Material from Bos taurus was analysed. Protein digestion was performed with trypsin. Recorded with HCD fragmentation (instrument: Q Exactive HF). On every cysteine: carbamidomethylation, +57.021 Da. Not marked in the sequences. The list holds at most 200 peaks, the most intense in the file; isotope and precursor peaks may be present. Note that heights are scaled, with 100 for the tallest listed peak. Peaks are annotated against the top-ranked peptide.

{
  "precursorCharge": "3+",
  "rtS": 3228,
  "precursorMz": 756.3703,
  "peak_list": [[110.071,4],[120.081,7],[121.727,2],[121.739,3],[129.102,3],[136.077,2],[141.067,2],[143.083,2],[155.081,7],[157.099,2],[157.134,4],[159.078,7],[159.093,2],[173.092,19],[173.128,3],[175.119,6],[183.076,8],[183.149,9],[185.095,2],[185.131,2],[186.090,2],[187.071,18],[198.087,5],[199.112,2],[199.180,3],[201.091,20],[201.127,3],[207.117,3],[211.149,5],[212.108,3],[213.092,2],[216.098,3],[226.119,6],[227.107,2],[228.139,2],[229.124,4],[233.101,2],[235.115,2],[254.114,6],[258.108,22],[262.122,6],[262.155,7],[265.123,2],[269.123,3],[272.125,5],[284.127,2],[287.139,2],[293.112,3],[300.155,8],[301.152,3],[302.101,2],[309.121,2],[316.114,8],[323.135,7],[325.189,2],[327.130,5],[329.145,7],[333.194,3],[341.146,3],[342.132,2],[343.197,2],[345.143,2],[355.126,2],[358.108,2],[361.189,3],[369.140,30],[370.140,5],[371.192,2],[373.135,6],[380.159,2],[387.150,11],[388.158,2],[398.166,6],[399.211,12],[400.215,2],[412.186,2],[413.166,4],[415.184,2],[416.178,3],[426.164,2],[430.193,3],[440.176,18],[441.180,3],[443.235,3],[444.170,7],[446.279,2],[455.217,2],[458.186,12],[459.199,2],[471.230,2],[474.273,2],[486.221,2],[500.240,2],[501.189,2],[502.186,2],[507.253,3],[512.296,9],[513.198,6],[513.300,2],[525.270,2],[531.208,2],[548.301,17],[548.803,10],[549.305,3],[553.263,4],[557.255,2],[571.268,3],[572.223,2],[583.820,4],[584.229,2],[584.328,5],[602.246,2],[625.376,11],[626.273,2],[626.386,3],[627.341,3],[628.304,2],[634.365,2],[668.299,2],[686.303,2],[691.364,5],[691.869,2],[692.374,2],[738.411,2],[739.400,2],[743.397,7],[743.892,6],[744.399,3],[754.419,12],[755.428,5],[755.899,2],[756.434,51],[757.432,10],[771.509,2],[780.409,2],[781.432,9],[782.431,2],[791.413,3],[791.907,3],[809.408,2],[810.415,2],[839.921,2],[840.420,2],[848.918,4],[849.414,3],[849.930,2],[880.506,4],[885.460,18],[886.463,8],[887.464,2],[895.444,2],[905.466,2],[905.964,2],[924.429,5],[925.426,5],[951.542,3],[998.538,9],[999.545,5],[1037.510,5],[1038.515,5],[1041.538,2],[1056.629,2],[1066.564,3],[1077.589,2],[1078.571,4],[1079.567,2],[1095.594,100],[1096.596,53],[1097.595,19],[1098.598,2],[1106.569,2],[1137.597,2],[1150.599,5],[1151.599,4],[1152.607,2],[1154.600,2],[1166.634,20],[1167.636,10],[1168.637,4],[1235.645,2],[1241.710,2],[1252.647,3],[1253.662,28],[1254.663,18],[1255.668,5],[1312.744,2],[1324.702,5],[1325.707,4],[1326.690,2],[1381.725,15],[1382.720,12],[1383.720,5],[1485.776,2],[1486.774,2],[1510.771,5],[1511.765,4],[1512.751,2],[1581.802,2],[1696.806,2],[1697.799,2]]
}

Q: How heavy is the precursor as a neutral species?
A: 2266.089 Da, calculated as (m/z − 1.00728) × 3.

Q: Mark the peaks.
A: 175.119 is y1, 262.155 is y2, 399.211 is y3, 512.296 is y4, 625.376 is y5, 754.419 is y6, 885.460 is y7, 443.235 is y7^2, 998.538 is y8, 1095.594 is y9, 548.301 is y9^2, 1166.634 is y10, 583.820 is y10^2, 1253.662 is y11, 627.341 is y11^2, 1324.702 is y12, 1381.725 is y13, 691.364 is y13^2, 1510.771 is y14, 1581.802 is y15, 791.413 is y15^2, 1696.806 is y16, 848.918 is y16^2, 905.466 is y17^2, 201.091 is b2, 272.125 is b3, 387.150 is b4, 458.186 is b5, 571.268 is b6, 686.303 is b7, 1077.589 is y9-18, 1078.571 is y9-17, 1235.645 is y11-18, 839.921 is y16-18^2, 183.076 is b2-18, 254.114 is b3-18, 369.140 is b4-18, 440.176 is b5-18, 553.263 is b6-18, 668.299 is b7-18, 173.092 is a2, 430.193 is a5, 143.083 is internal AA, 187.071 is internal AD, 198.087 is internal GAS-18, 216.098 is internal GAS, 258.108 is internal AAD, 300.155 is internal DAI, 316.114 is internal DAE, 329.145 is internal AADA, 345.143 is internal EGAS, 371.192 is internal ADAI, 373.135 is internal DAEG, 415.184 is internal DAID, 110.071 is imm. H, 370.140 is b4-18 isotope, 388.158 is b4 isotope, 400.215 is y3 isotope, 441.180 is b5-18 isotope, 513.300 is y4 isotope, 548.803 is y9^2 isotope, 549.305 is y9^2 2nd isotope, 691.869 is y13^2 isotope, 692.374 is y13^2 2nd isotope, 755.428 is y6 isotope, 840.420 is y16-18^2 isotope, 849.414 is y16^2 isotope, 886.463 is y7 isotope, 887.464 is y7 2nd isotope, 905.964 is y17^2 isotope, 999.545 is y8 isotope, 1079.567 is y9-17 isotope, 1096.596 is y9 isotope, 1097.595 is y9 2nd isotope, 1098.598 is y9 3rd isotope, 1167.636 is y10 isotope, 1168.637 is y10 2nd isotope, 1254.663 is y11 isotope, 1255.668 is y11 2nd isotope, 1325.707 is y12 isotope, 1382.720 is y13 isotope, 1383.720 is y13 2nd isotope, 1511.765 is y14 isotope, 1697.799 is y16 isotope

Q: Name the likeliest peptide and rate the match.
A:
* EAADAIDAEGASAPLMELLHSR (prob. 0.99)
Probable second peptide in the scan: GGFVLLDGETFEVK (2+), giving 361.189 is b4, 474.273 is b5, 809.408 is y7, 924.429 is y8, 1037.510 is y9, 1150.599 is y10